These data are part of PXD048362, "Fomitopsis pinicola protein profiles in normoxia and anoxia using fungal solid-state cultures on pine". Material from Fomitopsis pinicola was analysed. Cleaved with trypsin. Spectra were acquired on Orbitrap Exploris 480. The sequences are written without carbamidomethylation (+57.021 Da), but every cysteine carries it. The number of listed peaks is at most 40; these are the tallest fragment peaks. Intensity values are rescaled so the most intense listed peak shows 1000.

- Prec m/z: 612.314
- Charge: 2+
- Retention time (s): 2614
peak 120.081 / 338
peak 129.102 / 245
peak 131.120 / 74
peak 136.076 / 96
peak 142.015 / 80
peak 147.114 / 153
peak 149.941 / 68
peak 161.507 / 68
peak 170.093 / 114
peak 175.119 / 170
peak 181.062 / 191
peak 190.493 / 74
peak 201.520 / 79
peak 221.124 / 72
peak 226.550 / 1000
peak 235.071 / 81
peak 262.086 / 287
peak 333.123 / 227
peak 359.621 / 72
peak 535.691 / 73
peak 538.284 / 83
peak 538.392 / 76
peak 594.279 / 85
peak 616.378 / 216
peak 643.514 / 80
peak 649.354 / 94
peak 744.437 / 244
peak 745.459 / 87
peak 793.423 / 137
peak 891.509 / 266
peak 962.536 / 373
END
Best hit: NM(ox)AFQGITAVR, 99%
Modifications: oxidation on M2; Molecular formula: C52H86N16O16S; Monoisotopic mass: 1222.6128 Da; Backbone bonds with an ion: 5 of 10; Observed mass: 1222.613 Da; Residues the ladder does not order: N1-M2, G6-V10
Peaks accounted for: 175.119 y1; 616.378 y6; 744.437 y7; 891.509 y8; 962.536 y9; 262.086 b2; 333.123 b3; 120.081 immonium F